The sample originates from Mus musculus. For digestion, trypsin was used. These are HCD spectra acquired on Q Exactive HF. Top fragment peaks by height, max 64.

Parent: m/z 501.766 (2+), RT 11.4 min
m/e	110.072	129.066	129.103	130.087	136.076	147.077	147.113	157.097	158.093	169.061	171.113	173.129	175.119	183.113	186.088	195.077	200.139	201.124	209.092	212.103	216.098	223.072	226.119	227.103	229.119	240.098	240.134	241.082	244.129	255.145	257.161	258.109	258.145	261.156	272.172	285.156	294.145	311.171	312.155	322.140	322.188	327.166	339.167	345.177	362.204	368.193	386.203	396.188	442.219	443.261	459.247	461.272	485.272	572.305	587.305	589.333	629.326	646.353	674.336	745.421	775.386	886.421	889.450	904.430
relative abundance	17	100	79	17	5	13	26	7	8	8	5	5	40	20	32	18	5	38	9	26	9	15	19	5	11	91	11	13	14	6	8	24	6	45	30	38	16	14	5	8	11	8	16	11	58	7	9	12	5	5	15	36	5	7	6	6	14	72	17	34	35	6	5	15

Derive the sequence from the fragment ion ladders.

A precursor at m/z 501.766 with charge 2+ means a neutral mass of 1001.517 Da.

y series, reading in from the C-terminus, initial value water plus a proton (19.018):
y1 147.113: +128.095 = K
y2 261.156: +114.043 = N
y3 362.204: +101.048 = T
y4 461.272: +99.068 = V
y5 589.333: +128.061 = Q
y6 646.353: +57.020 = G
y7 745.421: +99.068 = V
MH+ exceeds the last y ion by 257.10, corresponding to maybe A + W, or E + Q; order not shown

Result: [257.10 Da]VGQVTNK, incomplete where a mass is shown.

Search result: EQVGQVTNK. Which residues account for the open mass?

257.10 = EQ (calculated 257.101)
Total: 1001.514 Da calculated, 1001.517 Da from the precursor.

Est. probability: 99%
Interpreted peaks: y1-H2O = 129.10, y1-NH3 = 130.09, y1 = 147.11, b2-H2O = 240.10, b2-NH3 = 241.08, y2-NH3 = 244.13, b2 = 258.11, y2 = 261.16, int(QVG) = 285.16, b3-H2O = 339.17, y3-NH3 = 345.18, y3 = 362.20, int(GQVT) = 386.20, b4-H2O = 396.19, y4-H2O = 443.26, y4 = 461.27, y5-NH3 = 572.31, y5 = 589.33, y6-NH3 = 629.33, y6 = 646.35, y7 = 745.42